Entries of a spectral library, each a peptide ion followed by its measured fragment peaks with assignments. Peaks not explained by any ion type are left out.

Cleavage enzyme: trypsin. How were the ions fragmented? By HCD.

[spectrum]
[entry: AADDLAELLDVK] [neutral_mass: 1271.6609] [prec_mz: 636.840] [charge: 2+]
Mass	RA	annotation
143.082	1.00	b2
115.087	0.98	a2
787.457	0.81	y7
246.181	0.53	y2
373.135	0.40	b4
361.208	0.37	y3
147.113	0.36	y1
716.419	0.33	y6
258.109	0.32	b3
302.098	0.30	ADD internal
587.377	0.27	y5
314.171	0.25	LAE internal
129.102	0.24	y1-H2O
1130.596	0.24	y10
474.293	0.22	y4
415.183	0.21	ADDL internal
344.146	0.20	DDL internal
130.087	0.18	y1-NH3
201.123	0.18	DL-CO internal
458.225	0.18	a5
342.202	0.18	LLD internal
900.543	0.18	y8
229.119	0.17	DL internal
201.087	0.17	AE internal
231.062	0.15	DD internal
1015.568	0.13	y9
300.155	0.11	DLA internal
185.128	0.09	LA internal
199.181	0.09	LL-CO internal
429.198	0.09	DLAE internal
486.221	0.08	b5
187.071	0.08	AD internal
243.133	0.08	EL internal
471.245	0.07	ELLD internal
427.256	0.07	LAEL internal
355.123	0.07	b4-H2O
157.134	0.06	LA-CO internal
203.066	0.06	DD-CO internal
698.409	0.06	y6-H2O
215.139	0.06	EL-CO internal
102.055	0.05	imm E
468.208	0.05	b5-H2O
227.176	0.05	LL internal
343.201	0.05	y3-H2O
159.077	0.05	AD-CO internal
228.171	0.04	y2-H2O
173.092	0.04	AE-CO internal
88.040	0.04	imm D
328.187	0.03	LDV internal
Est. probability: 0.99

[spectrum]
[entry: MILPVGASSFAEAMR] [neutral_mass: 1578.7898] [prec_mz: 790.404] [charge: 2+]
Mass	RA	annotation
1222.591	1.00	y12
1026.468	0.95	y10
217.137	0.86	a2
245.132	0.62	b2
169.134	0.47	PV-CO internal
611.799	0.33	y12^2
898.409	0.30	y8
1125.536	0.27	y11
197.129	0.23	PV internal
811.377	0.16	y7
254.150	0.15	PVG internal
969.448	0.14	y9
120.081	0.11	imm F
377.197	0.11	y3
1335.669	0.09	y13
211.144	0.09	LP internal
325.187	0.09	PVGA internal
175.119	0.09	y1
668.844	0.08	y13^2+i
724.346	0.08	y6
577.275	0.07	y5
668.341	0.07	y13^2
183.149	0.06	LP-CO internal
358.217	0.05	b3
310.214	0.04	LPV internal
1204.590	0.04	y12-H2O
1008.453	0.04	y10-H2O
1205.571	0.04	y12-NH3
228.134	0.04	VGA internal
506.239	0.04	y4
340.207	0.03	b3-H2O
227.175	0.03	IL internal
563.269	0.03	y11^2
455.267	0.02	b4
412.220	0.02	PVGAS internal
367.237	0.02	LPVG internal
Est. probability: 0.99

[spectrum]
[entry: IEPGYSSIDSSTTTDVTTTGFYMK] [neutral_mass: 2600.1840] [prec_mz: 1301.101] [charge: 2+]
Mass	RA	annotation
1180.534	1.00	y22^2+i
1180.036	0.55	y22^2
1754.757	0.48	y16
948.460	0.42	y8
318.144	0.38	PGY internal
405.177	0.37	PGYS internal
1640.751	0.37	y15+i
746.357	0.36	y6
847.407	0.36	b8
1552.711	0.34	y14
1639.752	0.33	y15
441.217	0.32	y3
645.305	0.32	y5
588.287	0.32	y4
1162.531	0.29	y10
1047.522	0.27	y9
492.208	0.24	PGYSS internal
1465.707	0.24	y13
1263.598	0.20	y11
1365.643	0.20	y12+i
1364.644	0.17	y12
1171.529	0.16	y22-NH3^2
1954.885	0.16	y18
278.154	0.16	y2
308.125	0.12	GYS internal
Est. probability: 0.99

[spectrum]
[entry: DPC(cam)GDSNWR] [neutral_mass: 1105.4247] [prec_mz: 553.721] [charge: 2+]
Mass	RA	annotation
734.321	1.00	y6
185.092	0.80	a2
894.352	0.78	y7
133.043	0.64	imm C(cam)
562.275	0.52	y4
175.119	0.38	y1
496.207	0.33	y8^2
213.087	0.31	b2
373.117	0.20	b3
677.301	0.18	y5
87.056	0.14	imm N
716.318	0.12	y6-H2O
159.092	0.11	imm W
361.199	0.11	y2
475.242	0.10	y3
158.093	0.08	y1-NH3
88.040	0.08	a1
195.077	0.07	b2-H2O
344.169	0.07	y2-NH3
355.107	0.06	b3-H2O
877.326	0.06	y7-NH3
447.679	0.06	y7^2
Est. probability: 0.99